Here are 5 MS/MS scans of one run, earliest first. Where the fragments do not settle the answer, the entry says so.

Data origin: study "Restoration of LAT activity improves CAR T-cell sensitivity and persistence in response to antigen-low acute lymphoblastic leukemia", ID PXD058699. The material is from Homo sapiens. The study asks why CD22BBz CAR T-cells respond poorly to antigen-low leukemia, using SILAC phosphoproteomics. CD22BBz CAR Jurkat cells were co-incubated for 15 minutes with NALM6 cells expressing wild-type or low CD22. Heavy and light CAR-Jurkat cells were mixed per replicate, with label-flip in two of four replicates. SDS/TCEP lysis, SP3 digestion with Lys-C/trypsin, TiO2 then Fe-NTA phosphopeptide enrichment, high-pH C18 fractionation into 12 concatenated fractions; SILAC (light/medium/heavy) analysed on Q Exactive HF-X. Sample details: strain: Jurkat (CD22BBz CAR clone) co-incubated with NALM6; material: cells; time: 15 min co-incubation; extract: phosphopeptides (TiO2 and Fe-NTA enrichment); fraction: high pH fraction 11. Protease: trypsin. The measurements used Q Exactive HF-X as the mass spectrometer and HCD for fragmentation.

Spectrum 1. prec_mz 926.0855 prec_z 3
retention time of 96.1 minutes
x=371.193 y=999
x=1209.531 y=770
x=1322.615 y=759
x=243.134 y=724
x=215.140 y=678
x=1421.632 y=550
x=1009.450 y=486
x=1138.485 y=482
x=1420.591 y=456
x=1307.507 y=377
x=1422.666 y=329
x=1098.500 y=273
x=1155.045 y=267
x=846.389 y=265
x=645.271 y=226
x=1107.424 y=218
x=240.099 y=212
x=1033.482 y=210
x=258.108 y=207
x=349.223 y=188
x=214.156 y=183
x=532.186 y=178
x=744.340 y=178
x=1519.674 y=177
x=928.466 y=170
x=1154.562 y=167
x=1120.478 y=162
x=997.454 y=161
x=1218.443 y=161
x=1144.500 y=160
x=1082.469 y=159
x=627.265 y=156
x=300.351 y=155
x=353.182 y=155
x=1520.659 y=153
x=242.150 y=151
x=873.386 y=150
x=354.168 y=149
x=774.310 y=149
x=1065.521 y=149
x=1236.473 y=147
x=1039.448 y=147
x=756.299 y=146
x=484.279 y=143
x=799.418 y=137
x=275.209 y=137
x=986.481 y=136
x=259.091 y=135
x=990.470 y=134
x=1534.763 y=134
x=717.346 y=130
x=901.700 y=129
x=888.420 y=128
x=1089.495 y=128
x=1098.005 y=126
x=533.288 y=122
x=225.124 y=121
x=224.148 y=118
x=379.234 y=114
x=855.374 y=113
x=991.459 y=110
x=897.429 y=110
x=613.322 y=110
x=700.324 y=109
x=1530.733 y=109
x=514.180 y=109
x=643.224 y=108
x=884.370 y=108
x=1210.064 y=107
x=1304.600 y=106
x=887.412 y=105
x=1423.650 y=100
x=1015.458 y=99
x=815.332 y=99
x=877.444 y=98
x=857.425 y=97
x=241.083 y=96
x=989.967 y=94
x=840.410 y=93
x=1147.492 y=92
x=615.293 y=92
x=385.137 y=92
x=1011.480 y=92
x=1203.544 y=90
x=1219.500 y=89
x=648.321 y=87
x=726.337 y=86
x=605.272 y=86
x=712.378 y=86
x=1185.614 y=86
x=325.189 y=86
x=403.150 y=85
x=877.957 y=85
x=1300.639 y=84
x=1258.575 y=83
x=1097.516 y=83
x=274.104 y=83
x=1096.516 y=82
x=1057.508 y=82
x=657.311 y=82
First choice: LEQLESGEEELVLAEYES[+79.9663]DEEKK [99%]
Residues whose order the peaks leave open: L1-E2, S6-E9, Y16-E17
Interpreted peaks:
* 214.156 = internal QL-CO
* 215.140 = a2
* 225.124 = b2-H2O
* 240.099 = internal EQ-H2O
* 241.083 = internal EE-H2O
* 242.150 = internal QL
* 243.134 = b2
* 258.108 = internal EQ
* 259.091 = internal EE
* 274.104 = internal ESG
* 275.209 = y2
* 353.182 = b3-H2O
* 354.168 = b3-NH3
* 371.193 = b3
* 403.150 = internal ESGE
* 484.279 = b4
* 533.288 = y4
* 605.272 = y10-H3PO4++
* 613.322 = b5
* 648.321 = y5
* 717.346 = y6-H3PO4
* 815.332 = y6
* 846.389 = y7-H3PO4
* 989.967 = y17-H3PO4++
* 990.470 = y17-H3PO4++ isotope
* 997.454 = b9-H2O
* 1009.450 = y8-H3PO4
* 1015.458 = b9
* 1033.482 = y18-H3PO4++
* 1082.469 = y18++
* 1098.005 = y19-H3PO4++
* 1098.500 = y19-H3PO4++ isotope
* 1107.424 = y8
* 1138.485 = y9-H3PO4
* 1144.500 = b10
* 1203.544 = y20++
* 1209.531 = y10-H3PO4
* 1218.443 = y9-H2O
* 1236.473 = y9
* 1307.507 = y10
* 1322.615 = y11-H3PO4
* 1420.591 = y11
* 1519.674 = y12
* 1534.763 = y13-H3PO4

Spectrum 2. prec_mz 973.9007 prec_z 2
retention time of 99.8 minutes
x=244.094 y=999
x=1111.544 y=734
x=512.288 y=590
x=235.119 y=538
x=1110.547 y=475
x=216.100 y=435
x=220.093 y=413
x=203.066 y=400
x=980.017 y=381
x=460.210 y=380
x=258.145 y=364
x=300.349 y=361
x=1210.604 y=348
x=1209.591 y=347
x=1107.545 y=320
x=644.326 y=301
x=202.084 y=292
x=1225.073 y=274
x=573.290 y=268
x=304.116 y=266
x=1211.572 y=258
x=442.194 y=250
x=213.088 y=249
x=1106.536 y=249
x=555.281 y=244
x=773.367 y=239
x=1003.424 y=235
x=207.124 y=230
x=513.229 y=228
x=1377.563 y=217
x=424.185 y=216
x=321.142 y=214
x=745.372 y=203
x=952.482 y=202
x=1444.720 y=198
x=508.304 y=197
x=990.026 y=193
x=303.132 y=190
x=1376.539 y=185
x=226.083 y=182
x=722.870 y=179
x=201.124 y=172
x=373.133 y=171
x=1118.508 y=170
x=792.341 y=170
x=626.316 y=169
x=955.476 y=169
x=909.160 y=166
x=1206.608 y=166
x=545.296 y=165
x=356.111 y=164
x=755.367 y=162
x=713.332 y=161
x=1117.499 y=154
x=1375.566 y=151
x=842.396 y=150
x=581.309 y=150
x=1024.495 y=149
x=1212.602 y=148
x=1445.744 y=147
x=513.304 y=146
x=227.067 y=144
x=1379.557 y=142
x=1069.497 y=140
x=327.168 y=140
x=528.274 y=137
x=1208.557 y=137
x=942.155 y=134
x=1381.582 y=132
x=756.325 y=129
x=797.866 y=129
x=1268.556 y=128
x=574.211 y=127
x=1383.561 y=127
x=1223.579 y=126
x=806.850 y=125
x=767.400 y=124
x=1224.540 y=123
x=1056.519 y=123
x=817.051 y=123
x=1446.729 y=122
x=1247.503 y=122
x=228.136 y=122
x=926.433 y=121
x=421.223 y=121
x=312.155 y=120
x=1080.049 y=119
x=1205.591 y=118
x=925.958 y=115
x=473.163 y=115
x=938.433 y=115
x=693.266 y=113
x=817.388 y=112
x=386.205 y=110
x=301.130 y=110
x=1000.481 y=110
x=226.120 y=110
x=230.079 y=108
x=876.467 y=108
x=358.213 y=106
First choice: SGLSDLAES[+79.9663]LTNDNETNS [80%] or SGLSDLAESLT[+79.9663]NDNETNS [15%]
Protein: THO complex subunit 1 (THOC1, Q96FV9)
Interpreted peaks (top candidate):
* 202.084 = y2-H2O
* 203.066 = y2-NH3
* 220.093 = y2
* 258.145 = b3
* 303.132 = y3-H2O
* 304.116 = y3-NH3
* 321.142 = y3
* 327.168 = b4-H2O
* 442.194 = b5-H2O
* 460.210 = b5
* 473.163 = internal NDNE
* 545.296 = a6
* 555.281 = b6-H2O
* 573.290 = b6
* 626.316 = b7-H2O
* 644.326 = b7
* 745.372 = a8
* 755.367 = b8-H2O
* 773.367 = b8
* 842.396 = b9-H3PO4
* 955.476 = b10-H3PO4
* 1056.519 = b11-H3PO4
* 1268.556 = b12
* 1383.561 = b13

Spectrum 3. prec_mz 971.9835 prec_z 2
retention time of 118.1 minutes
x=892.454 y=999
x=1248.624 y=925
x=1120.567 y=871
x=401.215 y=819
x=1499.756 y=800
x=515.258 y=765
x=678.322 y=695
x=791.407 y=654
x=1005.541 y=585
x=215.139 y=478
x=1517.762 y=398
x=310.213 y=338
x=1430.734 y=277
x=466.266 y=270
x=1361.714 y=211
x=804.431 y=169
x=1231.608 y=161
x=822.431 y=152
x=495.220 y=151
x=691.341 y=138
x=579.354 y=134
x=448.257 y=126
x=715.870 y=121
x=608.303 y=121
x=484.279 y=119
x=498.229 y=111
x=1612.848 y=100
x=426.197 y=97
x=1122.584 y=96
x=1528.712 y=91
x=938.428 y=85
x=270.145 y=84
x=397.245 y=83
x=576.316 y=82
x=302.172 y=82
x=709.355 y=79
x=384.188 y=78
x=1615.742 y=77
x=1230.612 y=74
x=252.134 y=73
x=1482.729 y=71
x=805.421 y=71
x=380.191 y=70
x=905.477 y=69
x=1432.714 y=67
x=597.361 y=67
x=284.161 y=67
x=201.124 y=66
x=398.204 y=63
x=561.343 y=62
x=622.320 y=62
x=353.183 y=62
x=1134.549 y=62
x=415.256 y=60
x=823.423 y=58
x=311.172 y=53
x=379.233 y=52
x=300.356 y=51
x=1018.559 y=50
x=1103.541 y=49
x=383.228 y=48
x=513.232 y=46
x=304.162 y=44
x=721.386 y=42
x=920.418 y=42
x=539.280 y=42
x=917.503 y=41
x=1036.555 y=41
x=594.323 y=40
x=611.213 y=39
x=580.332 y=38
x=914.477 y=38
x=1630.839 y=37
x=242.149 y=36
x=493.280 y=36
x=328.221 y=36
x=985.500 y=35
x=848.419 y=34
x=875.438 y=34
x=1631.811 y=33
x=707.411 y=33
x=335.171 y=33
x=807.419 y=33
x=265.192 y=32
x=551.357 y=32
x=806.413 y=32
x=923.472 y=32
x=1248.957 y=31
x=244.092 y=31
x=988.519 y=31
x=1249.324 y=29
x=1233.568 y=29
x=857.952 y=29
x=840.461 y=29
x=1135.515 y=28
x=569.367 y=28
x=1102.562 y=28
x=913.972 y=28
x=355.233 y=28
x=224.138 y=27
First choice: ITISS[+79.9663]LQDLTLYNPER [99%]
Protein: Insulin-like growth factor 2 mRNA-binding protein 1 (IGF2BP1, Q9NZI8); Residues whose order the peaks leave open: I1-T2, E15-R16
Interpreted peaks:
* 201.124 = internal IS
* 215.139 = b2
* 242.149 = internal LQ
* 244.092 = internal QD
* 284.161 = internal TIS-H2O
* 302.172 = internal TIS
* 304.162 = y2
* 310.213 = b3-H2O
* 328.221 = b3
* 384.188 = y3-NH3
* 397.245 = b4-H2O
* 401.215 = y3
* 415.256 = b4
* 484.279 = b5-H3PO4
* 498.229 = y4-NH3
* 515.258 = y4
* 597.361 = b6-H3PO4
* 678.322 = y5
* 715.870 = y12-H3PO4++
* 791.407 = y6
* 892.454 = y7
* 920.418 = b8-H2O
* 938.428 = b8
* 988.519 = y8-NH3
* 1005.541 = y8
* 1102.562 = y9-H2O
* 1103.541 = y9-NH3
* 1120.567 = y9
* 1134.549 = b10-H2O
* 1230.612 = y10-H2O
* 1231.608 = y10-NH3
* 1248.624 = y10
* 1361.714 = y11
* 1430.734 = y12-H3PO4
* 1517.762 = y13-H3PO4
* 1528.712 = y12
* 1615.742 = y13
* 1630.839 = y14-H3PO4

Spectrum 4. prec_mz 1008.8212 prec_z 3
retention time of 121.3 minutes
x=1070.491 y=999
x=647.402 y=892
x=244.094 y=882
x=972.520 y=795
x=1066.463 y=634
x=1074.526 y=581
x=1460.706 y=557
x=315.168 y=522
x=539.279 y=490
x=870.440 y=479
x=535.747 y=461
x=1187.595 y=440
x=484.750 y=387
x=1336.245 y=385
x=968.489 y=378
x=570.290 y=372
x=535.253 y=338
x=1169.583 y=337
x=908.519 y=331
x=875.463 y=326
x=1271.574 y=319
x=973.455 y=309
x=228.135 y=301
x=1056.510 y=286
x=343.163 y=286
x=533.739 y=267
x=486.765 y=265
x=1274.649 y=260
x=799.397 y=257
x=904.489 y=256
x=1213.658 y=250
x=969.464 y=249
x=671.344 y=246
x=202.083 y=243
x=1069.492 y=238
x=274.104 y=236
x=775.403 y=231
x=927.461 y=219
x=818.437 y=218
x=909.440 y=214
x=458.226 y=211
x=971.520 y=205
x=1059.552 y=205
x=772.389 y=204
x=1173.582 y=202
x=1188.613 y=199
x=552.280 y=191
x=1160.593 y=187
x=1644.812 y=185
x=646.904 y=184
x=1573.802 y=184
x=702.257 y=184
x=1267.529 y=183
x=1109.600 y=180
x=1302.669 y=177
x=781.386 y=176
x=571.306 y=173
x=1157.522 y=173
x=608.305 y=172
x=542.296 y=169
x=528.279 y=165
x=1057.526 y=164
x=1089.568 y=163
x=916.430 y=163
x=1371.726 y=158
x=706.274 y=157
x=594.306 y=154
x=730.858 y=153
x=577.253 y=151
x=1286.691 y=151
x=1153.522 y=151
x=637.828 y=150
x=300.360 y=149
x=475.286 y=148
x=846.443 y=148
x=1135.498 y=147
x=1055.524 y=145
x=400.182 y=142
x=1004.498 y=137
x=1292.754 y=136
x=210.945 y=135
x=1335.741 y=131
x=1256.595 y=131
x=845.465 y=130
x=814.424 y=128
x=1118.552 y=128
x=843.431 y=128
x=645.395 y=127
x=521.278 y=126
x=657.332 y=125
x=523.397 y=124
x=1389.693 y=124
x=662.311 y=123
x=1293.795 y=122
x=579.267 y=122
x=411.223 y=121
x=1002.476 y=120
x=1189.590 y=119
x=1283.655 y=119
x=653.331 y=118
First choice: DAGVGGLTQAGFLSGELALNSPGPLS[+79.9663]PSGM[+15.9949]K [95%]
Protein: Transcription factor E2-alpha (TCF3, P15923); Residues whose order the peaks leave open: D1-G3, G6-L7, G15-E16, P22-L25, P27-K31
Interpreted peaks:
* 228.135 = internal AGV
* 244.094 = b3
* 274.104 = internal SGE
* 315.168 = a4
* 343.163 = b4
* 400.182 = b5
* 484.750 = y10-H3PO4++
* 533.739 = y10++
* 535.253 = y5
* 542.296 = a7
* 552.280 = b7-H2O
* 570.290 = b7
* 577.253 = y11++
* 653.331 = b8-H2O
* 671.344 = b8
* 702.257 = y6
* 781.386 = b9-H2O
* 799.397 = b9
* 814.424 = y8-H3PO4
* 870.440 = b10
* 909.440 = b11-H2O
* 927.461 = b11
* 968.489 = y10-H3PO4
* 1055.524 = y11-H3PO4
* 1056.510 = b12-H2O
* 1066.463 = y10
* 1069.492 = y21-NH3++
* 1074.526 = b12
* 1135.498 = y11-H2O
* 1169.583 = b13-H2O
* 1187.595 = b13
* 1267.529 = y12
* 1274.649 = b14
* 1460.706 = b16
* 1573.802 = b17
* 1644.812 = b18

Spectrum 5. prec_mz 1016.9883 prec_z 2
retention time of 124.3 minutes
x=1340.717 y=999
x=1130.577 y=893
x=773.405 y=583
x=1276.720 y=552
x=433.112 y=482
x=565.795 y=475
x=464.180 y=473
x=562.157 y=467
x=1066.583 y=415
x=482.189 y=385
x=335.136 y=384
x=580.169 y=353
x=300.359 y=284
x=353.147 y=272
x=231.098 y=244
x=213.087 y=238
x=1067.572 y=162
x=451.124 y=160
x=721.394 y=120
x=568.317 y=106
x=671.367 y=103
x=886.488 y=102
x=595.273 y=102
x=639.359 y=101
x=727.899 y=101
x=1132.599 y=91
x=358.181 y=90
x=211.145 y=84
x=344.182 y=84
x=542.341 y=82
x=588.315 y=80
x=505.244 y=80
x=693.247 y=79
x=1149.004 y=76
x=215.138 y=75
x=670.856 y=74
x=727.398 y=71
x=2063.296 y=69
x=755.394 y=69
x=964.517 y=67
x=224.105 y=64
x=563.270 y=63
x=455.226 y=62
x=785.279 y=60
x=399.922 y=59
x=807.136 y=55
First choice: [-17.0265]-QS[+79.9663]ATEIPLPM[+15.9949]LPLADTEK [80%] or [-17.0265]-QSAT[+79.9663]EIPLPM[+15.9949]LPLADTEK [5%]
Protein: Septin-1 (SEPTIN1, Q8WYJ6)
Interpreted peaks (top candidate):
* 211.145 = internal IP
* 213.087 = internal TE-H2O
* 231.098 = internal TE
* 344.182 = internal TEI
* 353.147 = b4-H3PO4
* 358.181 = internal LPM[+15.9949]
* 433.112 = b4-H2O
* 451.124 = b4
* 482.189 = b5-H3PO4
* 562.157 = b5-H2O
* 563.270 = y5
* 565.795 = y10++
* 568.317 = internal PLPM[+15.9949]L
* 580.169 = b5
* 595.273 = b6-H3PO4
* 670.856 = y12++
* 693.247 = b6
* 727.398 = y13++
* 727.899 = y13++ isotope
* 755.394 = y7-H2O
* 773.405 = y7
* 886.488 = y8
* 1066.583 = y10-CH4SO
* 1130.577 = y10
* 1276.720 = y12-CH4SO
* 1340.717 = y12